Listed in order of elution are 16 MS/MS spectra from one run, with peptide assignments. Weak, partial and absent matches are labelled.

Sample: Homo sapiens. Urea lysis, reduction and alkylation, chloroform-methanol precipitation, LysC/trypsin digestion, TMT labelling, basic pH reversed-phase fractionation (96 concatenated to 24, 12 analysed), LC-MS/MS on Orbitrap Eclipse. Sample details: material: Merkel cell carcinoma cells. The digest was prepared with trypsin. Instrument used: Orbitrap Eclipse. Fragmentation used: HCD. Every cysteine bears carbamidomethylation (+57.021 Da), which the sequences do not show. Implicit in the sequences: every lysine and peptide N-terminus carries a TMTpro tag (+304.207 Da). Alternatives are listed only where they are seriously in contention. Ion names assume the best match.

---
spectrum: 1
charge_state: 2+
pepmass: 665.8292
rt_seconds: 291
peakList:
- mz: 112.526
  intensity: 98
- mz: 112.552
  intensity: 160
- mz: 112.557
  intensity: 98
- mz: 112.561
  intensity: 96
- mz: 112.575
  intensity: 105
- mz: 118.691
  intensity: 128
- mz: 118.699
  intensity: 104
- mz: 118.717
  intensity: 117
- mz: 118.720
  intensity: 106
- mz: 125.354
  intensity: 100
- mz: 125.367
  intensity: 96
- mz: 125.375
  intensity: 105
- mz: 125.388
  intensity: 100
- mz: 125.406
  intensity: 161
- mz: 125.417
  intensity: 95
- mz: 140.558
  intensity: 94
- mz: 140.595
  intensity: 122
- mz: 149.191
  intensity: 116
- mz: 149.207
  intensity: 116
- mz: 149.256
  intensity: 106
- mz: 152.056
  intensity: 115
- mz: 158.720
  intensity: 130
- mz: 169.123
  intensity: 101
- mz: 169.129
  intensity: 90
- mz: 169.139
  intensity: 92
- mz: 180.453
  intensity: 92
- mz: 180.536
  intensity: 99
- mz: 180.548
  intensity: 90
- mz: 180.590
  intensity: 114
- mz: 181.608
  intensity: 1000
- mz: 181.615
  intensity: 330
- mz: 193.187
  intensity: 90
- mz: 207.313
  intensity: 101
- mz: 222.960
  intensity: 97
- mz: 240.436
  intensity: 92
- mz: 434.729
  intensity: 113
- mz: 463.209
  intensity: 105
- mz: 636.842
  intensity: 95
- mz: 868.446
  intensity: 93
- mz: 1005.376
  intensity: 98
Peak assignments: no assignments
Putative peptide: no reliable match

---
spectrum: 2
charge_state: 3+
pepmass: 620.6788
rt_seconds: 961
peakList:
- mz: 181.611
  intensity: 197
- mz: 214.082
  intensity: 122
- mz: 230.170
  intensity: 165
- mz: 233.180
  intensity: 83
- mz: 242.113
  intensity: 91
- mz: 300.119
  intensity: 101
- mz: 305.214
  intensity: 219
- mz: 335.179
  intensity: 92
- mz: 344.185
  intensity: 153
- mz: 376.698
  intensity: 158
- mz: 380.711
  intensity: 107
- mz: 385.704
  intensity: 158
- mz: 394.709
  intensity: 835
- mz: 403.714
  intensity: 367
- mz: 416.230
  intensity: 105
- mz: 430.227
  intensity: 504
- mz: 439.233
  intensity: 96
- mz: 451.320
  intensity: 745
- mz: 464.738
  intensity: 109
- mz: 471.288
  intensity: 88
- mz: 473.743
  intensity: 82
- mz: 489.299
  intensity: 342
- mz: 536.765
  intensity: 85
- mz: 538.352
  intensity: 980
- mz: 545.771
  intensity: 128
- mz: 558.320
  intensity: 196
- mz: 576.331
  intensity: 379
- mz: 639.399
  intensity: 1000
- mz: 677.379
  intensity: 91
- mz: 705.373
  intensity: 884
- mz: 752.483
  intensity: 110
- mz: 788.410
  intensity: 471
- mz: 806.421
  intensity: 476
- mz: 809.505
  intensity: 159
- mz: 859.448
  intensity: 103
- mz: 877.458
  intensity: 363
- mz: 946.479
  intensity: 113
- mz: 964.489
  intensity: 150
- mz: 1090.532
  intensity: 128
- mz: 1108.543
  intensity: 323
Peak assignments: no assignments
Putative peptide: unassigned

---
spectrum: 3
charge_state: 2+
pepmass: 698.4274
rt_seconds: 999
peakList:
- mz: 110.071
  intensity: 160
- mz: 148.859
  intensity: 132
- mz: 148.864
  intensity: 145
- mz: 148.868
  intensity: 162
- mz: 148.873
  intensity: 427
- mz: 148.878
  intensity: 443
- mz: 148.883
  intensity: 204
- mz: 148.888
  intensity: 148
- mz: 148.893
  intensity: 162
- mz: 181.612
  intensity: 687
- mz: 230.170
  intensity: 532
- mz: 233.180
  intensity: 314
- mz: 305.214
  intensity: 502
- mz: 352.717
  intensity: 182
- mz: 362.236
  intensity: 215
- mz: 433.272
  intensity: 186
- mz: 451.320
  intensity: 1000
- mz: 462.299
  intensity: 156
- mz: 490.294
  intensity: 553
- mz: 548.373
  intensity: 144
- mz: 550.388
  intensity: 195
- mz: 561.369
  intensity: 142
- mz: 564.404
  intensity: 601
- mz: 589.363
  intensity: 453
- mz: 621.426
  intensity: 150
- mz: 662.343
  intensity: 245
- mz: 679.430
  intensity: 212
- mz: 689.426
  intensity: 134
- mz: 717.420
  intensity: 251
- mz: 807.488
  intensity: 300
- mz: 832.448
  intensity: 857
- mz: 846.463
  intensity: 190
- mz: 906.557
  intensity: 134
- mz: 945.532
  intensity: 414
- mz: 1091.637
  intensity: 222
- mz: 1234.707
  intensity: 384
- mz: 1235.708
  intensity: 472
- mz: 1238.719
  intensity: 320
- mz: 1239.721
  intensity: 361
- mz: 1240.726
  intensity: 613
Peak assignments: y1+ +K at 451.320 | y2+ +L at 564.404 | y3+ +D at 679.430 | y4+ +Q at 807.488 | y5+ +V at 906.557 | b1+ +G at 362.236 | b2+ +Q at 490.294 | b3+ +V at 589.363 | b4+ +Q at 717.420 | b5+ +D at 832.448 | b6+ +L at 945.532 | a2+ at 462.299 | a3+ at 561.369 | precursor-H2O++ at 689.426 | cleaved tag at 305.214
Putative peptide: GQVQDLK (0.95)
Chemical formula: C49[13C]14H108N12[15N]4O18 | Share of listed intensity explained: 45% | Order not shown by the fragments: none

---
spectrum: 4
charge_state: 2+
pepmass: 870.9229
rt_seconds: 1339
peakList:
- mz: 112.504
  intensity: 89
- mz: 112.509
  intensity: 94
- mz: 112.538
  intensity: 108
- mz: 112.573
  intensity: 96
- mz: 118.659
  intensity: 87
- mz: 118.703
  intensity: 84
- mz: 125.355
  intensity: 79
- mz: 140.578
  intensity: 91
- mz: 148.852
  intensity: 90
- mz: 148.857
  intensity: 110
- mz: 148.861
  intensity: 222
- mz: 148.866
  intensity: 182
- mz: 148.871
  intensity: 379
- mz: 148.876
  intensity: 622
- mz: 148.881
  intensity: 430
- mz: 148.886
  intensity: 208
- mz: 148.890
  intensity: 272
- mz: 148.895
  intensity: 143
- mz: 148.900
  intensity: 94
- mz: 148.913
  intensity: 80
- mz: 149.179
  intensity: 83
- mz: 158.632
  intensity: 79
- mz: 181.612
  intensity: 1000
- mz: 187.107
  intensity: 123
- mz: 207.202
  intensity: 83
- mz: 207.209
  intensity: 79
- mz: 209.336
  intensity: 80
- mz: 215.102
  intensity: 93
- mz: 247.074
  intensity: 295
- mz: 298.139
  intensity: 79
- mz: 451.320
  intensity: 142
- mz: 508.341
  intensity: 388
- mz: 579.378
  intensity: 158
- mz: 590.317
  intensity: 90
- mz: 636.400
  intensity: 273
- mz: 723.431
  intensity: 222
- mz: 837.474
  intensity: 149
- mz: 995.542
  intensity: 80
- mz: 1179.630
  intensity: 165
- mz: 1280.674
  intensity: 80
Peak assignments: no assignments
Putative peptide: none found

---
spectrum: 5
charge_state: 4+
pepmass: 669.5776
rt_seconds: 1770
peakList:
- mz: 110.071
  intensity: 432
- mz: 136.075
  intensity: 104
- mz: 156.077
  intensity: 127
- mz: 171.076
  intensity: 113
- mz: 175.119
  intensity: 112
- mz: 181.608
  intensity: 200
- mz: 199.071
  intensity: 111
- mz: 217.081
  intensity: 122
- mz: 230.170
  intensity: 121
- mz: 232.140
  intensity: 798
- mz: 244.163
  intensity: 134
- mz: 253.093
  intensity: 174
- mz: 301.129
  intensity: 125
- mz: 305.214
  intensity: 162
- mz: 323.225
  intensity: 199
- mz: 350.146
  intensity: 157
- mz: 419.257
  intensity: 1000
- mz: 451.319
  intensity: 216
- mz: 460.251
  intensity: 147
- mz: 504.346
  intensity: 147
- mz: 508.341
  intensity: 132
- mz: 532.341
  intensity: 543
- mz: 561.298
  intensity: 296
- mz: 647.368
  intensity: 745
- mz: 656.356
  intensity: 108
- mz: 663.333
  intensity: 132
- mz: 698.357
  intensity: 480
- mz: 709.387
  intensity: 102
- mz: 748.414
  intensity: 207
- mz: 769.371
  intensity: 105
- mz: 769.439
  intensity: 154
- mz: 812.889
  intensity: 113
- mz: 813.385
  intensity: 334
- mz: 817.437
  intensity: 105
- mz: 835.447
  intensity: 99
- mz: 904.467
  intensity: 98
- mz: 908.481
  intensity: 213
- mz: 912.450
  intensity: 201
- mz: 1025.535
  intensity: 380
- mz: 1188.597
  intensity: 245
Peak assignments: no assignments
Putative peptide: no reliable match

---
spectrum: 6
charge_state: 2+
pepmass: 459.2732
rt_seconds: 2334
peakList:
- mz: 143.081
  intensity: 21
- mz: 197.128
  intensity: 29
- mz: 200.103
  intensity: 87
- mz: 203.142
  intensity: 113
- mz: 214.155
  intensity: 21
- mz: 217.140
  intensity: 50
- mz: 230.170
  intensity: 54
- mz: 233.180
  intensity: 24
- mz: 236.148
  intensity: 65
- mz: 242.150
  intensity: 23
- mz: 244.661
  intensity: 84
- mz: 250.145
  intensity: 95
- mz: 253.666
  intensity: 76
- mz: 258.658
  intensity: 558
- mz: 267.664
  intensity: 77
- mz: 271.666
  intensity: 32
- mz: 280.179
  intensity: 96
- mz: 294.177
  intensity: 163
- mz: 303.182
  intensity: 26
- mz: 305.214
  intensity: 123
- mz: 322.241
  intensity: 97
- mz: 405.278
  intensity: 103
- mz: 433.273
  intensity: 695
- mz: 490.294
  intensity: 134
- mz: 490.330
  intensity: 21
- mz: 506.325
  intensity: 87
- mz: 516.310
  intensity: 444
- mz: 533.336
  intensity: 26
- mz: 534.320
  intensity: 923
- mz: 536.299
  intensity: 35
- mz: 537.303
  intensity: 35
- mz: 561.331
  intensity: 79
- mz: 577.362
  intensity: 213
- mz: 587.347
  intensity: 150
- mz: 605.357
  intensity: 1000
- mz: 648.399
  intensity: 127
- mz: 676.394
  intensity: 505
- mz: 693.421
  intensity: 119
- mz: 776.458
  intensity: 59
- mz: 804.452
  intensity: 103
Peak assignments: no assignments
Putative peptide: unknown

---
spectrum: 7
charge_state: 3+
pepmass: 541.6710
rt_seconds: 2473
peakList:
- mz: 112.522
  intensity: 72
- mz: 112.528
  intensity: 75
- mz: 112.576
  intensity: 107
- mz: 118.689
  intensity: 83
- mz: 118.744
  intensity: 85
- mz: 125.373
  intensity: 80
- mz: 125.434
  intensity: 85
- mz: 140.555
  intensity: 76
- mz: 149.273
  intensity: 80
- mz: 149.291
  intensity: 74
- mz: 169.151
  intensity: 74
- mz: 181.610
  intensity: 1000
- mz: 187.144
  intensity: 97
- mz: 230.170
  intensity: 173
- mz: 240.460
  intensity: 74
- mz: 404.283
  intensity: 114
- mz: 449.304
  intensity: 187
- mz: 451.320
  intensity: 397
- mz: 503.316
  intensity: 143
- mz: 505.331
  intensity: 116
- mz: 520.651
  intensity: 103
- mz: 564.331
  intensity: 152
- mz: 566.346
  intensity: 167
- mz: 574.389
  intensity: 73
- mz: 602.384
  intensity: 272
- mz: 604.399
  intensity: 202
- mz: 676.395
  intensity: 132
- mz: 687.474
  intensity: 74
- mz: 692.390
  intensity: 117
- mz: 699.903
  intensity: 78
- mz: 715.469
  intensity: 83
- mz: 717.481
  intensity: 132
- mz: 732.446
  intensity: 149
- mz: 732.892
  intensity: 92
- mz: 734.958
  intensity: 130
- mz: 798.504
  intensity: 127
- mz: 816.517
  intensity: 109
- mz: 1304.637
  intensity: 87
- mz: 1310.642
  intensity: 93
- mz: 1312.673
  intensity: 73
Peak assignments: no assignments
Putative peptide: unknown

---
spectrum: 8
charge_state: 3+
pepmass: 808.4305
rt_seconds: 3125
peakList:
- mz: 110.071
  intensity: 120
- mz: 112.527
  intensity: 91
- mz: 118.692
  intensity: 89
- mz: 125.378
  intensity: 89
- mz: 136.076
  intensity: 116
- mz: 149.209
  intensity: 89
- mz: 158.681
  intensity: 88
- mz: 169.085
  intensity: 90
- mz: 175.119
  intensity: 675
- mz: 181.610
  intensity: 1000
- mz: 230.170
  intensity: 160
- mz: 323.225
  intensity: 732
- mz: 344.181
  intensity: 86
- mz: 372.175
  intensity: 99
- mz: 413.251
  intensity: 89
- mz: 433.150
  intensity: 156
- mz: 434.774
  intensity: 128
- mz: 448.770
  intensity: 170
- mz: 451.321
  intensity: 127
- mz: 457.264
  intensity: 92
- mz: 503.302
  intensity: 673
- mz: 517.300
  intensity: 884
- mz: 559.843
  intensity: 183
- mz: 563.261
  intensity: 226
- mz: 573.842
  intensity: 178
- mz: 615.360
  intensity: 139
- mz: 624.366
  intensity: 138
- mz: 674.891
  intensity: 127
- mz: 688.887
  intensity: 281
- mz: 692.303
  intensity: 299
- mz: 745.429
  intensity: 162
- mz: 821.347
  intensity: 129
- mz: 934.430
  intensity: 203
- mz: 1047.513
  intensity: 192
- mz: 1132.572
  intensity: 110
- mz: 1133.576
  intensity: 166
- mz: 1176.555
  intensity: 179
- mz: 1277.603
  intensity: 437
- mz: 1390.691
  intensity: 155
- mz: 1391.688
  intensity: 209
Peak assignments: no assignments
Putative peptide: unidentified

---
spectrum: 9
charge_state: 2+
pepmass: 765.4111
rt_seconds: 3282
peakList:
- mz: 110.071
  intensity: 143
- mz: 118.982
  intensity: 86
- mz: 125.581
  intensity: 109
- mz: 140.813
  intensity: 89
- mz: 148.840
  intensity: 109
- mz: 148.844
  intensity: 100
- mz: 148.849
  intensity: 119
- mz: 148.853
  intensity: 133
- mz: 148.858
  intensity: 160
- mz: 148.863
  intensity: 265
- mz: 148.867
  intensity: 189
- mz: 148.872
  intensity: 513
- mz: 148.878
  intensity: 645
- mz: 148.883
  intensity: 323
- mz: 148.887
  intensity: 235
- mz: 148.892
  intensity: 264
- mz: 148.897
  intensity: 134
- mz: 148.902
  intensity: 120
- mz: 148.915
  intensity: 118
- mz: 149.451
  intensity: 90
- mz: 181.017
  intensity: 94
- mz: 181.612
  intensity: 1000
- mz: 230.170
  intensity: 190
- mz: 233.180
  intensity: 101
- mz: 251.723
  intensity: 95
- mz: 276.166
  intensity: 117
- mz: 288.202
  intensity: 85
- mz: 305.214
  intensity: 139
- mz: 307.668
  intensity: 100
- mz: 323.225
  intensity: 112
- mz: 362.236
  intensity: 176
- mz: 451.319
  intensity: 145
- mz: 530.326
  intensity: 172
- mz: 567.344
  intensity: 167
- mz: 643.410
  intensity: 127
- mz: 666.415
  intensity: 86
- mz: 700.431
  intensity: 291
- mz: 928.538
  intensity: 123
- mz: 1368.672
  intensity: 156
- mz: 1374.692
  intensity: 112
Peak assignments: no assignments
Putative peptide: no confident match

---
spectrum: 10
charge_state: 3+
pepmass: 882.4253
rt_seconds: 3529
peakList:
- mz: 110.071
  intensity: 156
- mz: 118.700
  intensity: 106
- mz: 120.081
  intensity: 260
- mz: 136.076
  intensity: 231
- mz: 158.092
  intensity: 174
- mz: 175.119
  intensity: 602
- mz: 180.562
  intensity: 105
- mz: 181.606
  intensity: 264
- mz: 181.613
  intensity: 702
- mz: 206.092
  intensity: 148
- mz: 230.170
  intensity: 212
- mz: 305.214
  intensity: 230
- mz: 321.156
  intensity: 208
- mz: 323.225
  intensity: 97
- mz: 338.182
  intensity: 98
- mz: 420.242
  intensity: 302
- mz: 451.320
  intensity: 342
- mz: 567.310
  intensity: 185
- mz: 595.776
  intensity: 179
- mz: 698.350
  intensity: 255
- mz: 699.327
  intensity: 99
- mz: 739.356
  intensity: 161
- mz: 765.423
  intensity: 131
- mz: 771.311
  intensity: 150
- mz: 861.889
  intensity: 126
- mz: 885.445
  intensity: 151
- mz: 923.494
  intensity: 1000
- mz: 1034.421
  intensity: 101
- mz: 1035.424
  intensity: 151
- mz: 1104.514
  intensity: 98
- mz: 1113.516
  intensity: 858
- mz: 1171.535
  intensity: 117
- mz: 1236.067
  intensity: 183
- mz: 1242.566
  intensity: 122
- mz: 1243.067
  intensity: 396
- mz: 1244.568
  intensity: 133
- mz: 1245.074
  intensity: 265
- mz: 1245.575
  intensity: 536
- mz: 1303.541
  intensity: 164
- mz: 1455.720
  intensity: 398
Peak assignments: no assignments
Putative peptide: no reliable match

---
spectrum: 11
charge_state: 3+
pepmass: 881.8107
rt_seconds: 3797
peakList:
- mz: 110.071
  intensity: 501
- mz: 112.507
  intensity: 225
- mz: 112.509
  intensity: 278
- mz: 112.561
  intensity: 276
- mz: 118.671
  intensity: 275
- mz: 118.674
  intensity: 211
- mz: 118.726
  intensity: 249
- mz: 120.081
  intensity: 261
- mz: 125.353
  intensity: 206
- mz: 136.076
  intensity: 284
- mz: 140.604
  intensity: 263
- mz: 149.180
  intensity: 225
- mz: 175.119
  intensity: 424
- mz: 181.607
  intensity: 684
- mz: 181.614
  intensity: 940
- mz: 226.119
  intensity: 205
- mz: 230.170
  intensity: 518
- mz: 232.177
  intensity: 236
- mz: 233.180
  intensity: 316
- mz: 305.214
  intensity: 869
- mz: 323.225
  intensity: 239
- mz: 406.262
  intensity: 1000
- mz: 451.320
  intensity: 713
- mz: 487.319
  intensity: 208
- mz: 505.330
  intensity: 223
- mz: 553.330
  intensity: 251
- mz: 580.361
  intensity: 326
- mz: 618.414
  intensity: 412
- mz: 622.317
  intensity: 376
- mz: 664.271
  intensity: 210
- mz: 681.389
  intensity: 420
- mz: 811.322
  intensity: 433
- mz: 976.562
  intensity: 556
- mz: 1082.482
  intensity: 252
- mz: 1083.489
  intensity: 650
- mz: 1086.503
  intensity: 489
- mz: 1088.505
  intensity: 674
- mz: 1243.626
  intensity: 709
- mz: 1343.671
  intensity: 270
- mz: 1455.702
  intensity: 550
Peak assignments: no assignments
Putative peptide: no reliable match

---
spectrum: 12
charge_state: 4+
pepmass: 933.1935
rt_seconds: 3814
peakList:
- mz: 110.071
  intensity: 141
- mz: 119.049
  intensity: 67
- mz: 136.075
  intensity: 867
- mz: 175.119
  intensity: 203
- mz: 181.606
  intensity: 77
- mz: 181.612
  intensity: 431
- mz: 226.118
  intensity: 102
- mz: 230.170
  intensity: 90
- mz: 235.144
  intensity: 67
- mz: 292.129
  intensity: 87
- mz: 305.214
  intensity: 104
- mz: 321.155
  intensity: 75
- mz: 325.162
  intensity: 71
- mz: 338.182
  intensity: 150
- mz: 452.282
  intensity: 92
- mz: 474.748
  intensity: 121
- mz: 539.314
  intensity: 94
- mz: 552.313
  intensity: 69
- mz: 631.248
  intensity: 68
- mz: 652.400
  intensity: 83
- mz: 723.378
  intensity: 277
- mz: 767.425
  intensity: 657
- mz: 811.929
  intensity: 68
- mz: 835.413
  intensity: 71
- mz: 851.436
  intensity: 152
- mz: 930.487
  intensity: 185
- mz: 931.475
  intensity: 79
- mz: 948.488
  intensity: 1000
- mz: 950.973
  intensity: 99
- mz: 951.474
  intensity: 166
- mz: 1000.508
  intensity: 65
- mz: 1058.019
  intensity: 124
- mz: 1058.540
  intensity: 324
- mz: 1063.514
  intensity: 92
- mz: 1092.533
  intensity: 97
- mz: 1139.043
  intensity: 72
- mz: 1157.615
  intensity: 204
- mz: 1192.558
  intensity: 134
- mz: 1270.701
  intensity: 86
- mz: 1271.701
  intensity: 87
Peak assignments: no assignments
Putative peptide: none found

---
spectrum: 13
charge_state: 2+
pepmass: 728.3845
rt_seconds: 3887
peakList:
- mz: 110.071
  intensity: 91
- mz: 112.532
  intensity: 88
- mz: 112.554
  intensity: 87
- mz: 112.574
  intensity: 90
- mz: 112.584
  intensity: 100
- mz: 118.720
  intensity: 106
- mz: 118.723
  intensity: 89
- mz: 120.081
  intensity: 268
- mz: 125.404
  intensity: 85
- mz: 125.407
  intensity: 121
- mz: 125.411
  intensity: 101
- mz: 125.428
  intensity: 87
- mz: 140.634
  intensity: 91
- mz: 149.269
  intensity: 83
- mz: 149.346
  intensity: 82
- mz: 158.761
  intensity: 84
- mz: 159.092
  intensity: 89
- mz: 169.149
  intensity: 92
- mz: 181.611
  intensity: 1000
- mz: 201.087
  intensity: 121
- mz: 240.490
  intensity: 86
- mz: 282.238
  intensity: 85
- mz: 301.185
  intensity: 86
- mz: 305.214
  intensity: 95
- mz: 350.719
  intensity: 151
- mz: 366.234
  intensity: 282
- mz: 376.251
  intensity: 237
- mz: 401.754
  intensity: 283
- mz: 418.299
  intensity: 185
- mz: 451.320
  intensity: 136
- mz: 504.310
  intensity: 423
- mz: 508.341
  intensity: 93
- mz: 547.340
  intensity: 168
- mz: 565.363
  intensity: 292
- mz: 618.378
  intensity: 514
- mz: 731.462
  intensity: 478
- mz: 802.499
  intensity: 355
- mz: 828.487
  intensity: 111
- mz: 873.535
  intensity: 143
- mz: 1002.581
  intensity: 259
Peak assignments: no assignments
Putative peptide: no reliable match

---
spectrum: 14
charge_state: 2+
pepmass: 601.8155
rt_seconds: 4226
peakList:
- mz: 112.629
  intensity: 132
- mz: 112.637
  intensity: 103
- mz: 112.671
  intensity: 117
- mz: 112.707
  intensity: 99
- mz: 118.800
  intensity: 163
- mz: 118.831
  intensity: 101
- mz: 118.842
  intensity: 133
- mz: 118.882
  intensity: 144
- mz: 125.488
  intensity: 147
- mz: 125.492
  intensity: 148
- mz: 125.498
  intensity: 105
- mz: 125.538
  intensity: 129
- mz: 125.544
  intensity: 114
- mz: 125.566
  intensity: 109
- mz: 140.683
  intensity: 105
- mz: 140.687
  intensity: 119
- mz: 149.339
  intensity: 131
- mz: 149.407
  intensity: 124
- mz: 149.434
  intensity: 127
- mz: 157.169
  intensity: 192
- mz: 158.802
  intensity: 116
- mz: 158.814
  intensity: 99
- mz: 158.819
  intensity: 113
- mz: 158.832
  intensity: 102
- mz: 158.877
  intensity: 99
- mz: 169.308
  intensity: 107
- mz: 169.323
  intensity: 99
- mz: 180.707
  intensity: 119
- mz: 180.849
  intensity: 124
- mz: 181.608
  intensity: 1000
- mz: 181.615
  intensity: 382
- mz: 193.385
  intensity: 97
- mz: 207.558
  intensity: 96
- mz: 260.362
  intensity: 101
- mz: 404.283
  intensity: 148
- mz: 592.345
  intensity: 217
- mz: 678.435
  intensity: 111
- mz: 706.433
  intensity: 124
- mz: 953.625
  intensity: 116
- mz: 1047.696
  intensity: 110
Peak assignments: no assignments
Putative peptide: none found

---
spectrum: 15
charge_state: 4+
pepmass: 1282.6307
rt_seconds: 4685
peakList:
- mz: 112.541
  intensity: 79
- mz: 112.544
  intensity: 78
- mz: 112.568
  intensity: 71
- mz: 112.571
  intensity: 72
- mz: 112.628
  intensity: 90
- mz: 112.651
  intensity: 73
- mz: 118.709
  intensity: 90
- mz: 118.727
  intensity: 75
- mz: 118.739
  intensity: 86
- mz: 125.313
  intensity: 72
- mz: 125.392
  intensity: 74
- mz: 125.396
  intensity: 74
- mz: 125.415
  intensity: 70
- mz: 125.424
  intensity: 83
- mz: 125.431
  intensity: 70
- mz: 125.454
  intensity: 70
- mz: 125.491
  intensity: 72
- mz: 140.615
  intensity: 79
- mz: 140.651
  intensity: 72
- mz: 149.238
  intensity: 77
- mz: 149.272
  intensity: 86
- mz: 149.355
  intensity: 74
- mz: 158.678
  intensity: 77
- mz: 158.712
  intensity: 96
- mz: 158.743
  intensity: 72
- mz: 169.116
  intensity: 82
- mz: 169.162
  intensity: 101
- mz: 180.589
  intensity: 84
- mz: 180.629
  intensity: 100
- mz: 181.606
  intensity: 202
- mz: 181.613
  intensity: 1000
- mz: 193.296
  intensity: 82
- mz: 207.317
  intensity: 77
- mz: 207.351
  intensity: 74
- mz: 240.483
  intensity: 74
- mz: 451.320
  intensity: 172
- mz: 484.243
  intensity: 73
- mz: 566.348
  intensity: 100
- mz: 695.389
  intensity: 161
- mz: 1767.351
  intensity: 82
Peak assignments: no assignments
Putative peptide: no peptide assigned

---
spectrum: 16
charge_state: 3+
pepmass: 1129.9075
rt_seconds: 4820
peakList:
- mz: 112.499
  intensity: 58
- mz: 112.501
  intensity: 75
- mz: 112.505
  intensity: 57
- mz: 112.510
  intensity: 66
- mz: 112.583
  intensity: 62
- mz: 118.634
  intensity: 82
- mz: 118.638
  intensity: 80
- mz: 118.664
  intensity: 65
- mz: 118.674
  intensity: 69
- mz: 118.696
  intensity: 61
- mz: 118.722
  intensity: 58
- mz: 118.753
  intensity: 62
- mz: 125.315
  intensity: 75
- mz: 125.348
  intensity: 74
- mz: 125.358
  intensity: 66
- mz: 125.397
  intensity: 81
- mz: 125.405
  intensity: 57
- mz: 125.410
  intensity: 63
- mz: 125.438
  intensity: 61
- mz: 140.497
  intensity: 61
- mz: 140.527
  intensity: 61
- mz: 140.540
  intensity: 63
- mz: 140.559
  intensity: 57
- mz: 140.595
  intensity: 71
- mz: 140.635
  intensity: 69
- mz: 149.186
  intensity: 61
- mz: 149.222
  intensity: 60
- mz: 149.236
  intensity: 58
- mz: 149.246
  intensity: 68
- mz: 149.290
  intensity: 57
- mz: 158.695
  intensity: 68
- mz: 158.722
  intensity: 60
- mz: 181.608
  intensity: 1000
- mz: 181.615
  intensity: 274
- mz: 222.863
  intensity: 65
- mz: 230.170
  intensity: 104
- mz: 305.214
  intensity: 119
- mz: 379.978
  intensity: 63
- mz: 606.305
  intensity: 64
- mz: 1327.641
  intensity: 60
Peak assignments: no assignments
Putative peptide: unknown